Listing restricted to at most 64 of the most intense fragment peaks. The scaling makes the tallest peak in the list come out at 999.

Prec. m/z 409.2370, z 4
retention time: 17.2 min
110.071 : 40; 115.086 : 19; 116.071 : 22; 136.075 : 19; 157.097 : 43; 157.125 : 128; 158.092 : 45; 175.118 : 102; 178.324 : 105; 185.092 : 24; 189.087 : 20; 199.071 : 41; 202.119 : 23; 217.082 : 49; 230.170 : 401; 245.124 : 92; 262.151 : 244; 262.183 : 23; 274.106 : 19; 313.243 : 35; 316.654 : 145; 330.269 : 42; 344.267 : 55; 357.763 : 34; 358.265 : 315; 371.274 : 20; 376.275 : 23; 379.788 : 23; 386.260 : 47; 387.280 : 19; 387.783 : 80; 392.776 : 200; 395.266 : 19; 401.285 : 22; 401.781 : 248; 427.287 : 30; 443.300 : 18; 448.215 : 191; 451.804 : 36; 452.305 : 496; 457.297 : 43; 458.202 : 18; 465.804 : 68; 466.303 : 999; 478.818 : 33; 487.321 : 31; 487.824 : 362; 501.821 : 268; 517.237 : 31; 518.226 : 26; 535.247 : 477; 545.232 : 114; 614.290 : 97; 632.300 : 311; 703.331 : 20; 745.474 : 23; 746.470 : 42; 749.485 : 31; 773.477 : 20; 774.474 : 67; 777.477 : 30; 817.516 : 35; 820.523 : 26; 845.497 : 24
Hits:
* [+229.1629]-KK[+229.1629]SEAPSGESR (prob. 0.95)
Chemical formula: C63[13C]8H122N18[15N]2O23; Calculated mass: 1632.9201 Da; Precursor error: -0.7 ppm; Backbone bonds with an ion: 8 of 10; Neutral mass: 1632.919 Da
Explained peaks: y1 = 175.118, y2 = 262.151, y4 = 448.215, y5 = 535.247, y6 = 632.300, y6(2+) = 316.654, y7 = 703.331, b1 = 358.265, b3(2+) = 401.781, b4(2+) = 466.303, b5(2+) = 501.821, y1-NH3 = 158.092, y2-NH3 = 245.124, y5-H2O = 517.237, y5-NH3 = 518.226, y6-H2O = 614.290, b3-H2O(2+) = 392.776, b4-H2O(2+) = 457.297, a1 = 330.269, PS-CO internal = 157.097, PS internal = 185.092, SE-CO internal = 189.087, SE-H2O internal = 199.071, SE internal = 217.082, tag ion = 230.170

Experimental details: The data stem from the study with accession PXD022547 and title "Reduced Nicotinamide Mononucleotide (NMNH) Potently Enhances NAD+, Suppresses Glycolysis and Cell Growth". The sample was prepared from Homo sapiens. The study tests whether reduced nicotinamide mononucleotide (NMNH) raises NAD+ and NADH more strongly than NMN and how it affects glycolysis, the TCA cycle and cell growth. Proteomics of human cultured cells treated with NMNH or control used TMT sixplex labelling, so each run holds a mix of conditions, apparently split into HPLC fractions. Sample details: material: cultured cells. The digest was prepared with trypsin. Fragmentation: HCD; instrument: Orbitrap Fusion Lumos.